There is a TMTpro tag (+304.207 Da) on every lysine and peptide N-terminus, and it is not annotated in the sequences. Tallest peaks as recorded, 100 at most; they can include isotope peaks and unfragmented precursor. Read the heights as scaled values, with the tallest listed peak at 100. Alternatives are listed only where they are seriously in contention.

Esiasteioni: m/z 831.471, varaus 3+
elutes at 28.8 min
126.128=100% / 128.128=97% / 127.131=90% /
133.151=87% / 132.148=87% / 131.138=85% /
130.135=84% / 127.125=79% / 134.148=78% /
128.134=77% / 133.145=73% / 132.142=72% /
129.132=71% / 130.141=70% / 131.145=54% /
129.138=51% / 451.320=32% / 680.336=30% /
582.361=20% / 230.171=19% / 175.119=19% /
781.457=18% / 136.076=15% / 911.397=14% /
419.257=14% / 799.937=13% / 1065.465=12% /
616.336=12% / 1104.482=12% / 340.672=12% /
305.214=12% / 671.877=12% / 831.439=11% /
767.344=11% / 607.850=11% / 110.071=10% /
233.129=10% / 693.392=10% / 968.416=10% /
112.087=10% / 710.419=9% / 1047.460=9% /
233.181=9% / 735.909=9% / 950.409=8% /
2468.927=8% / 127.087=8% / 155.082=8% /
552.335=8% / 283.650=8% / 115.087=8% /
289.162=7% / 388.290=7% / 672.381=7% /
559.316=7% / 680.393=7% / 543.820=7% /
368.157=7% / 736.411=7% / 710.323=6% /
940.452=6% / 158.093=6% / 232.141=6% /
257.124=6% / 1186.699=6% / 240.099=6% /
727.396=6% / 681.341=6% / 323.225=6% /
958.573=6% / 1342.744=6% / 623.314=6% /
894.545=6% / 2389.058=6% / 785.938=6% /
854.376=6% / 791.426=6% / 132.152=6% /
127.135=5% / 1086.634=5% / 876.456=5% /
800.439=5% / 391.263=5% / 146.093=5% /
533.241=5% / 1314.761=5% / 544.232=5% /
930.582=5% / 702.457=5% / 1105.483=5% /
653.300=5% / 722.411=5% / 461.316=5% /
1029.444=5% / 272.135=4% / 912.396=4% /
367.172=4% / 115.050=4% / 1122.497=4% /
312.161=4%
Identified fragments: 451.320 [y_1+], 582.361 [y_2+], 710.419 [y_3+], 781.457 [y_4+], 894.545 [y_5+], 461.316 [b_1+], 702.457 [b_3+], 958.573 [b_5+], 1086.634 [b_6+], 543.820 [b_6++], 607.850 [b_7++], 1342.744 [b_8+], 671.877 [b_8++], 735.909 [b_9++], 799.937 [b_10++], 693.392 [y_3-NH3+], 727.396 [b_9-NH3++], 791.426 [b_10-NH3++], 930.582 [a_5+], 1314.761 [a_8+], 112.087 [immonium R-NH3], 305.214 [whole tag], 126.128 [reporter], 127.125 [reporter], 127.131 [reporter], 127.135 [reporter], 128.128 [reporter], 128.134 [reporter], 129.132 [reporter], 129.138 [reporter], 130.135 [reporter], 130.141 [reporter], 131.138 [reporter], 131.145 [reporter], 132.142 [reporter], 132.148 [reporter], 132.152 [reporter], 133.145 [reporter], 133.151 [reporter], 134.148 [reporter], 672.381 [b_8++ iso1], 736.411 [b_9++ iso1], 800.439 [b_10++ iso1]
Ranked matches:
* RLQQQQQQQQLAQMK, confident
Mods: only the fixed ones | Backbone bonds with an ion: 12 of 14 | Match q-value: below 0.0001 | From protein: GRB10-interacting GYF protein 2 (GIGYF2, Q6Y7W6) | Residues: 908-922 | Organism: Homo sapiens | Order taken from the database: L2-Q3

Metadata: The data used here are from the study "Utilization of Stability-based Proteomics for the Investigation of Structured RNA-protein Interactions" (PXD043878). Sample source (organism): Homo sapiens. Experimental condition: strain: LNCaP; material: nuclear lysate. The digesting enzyme was trypsin. Mass spectrometer: Orbitrap Exploris 480. Fragmentation method: HCD.